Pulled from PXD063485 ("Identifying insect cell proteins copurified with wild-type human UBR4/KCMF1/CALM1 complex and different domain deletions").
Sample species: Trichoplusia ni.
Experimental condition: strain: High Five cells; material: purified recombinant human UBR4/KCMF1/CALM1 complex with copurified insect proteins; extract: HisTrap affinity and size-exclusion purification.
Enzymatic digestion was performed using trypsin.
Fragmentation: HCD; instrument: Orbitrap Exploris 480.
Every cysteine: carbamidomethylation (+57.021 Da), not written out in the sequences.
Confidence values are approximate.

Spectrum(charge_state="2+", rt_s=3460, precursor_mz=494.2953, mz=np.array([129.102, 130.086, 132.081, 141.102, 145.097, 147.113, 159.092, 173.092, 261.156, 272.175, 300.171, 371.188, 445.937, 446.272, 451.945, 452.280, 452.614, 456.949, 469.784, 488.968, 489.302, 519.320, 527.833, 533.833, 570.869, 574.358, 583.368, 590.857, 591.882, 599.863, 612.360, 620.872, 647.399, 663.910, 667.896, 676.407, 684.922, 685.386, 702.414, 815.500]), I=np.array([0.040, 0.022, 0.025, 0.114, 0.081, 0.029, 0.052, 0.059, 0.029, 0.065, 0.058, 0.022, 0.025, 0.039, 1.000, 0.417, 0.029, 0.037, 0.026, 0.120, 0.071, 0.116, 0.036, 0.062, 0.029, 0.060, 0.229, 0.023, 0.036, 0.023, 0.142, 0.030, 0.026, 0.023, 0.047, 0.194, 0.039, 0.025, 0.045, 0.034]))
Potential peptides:
1. TAIQSLINK, probability 90%
Modifications: none; Formula: C43H78N12O14; Monoisotopic mass: 986.5760 Da; Matched intensity: 12%; Cleavages seen: 5 of 8; Species: Trichoplusia ni; Residues whose order the peaks leave open: T1-A2, S5-I7
Annotation:
y1-H2O 129.102
y1-NH3 130.086
a2 145.097
y1 147.113
b2 173.092
y2 261.156
y5 574.358
y6-NH3 685.386
y6 702.414
y7 815.500